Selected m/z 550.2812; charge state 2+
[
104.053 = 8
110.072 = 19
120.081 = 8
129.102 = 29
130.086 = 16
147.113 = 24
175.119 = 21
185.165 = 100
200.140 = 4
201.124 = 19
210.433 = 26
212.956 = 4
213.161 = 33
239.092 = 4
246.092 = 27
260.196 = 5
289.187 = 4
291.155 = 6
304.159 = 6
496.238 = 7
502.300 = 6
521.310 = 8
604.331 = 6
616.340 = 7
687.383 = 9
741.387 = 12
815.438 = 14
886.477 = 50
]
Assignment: MNIHVTDAAK (very high)
Modifications: none | Calculated mass: 1098.5492 Da | Bonds covered: 5 of 9 | From protein: Uncharacterized protein YqkB (yqkB, P54565) | Protein positions: 1-10 | Taxon: Bacillus subtilis | Observed mass: 1098.548 Da
Peaks accounted for:
y1: 147.113
y3: 289.187
y6: 604.331
y7: 741.387
b2: 246.092
b4: 496.238
y1-18: 129.102
y1-17: 130.086
y2-18: 200.140
y2-17: 201.124
imm. M: 104.053
imm. H: 110.072

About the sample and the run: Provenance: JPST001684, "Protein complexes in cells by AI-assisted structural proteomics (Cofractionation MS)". Sample origin: Bacillus subtilis subsp. subtilis str. 168. The sample: strain: 168. Digestion was done with trypsin. Acquired on Q Exactive.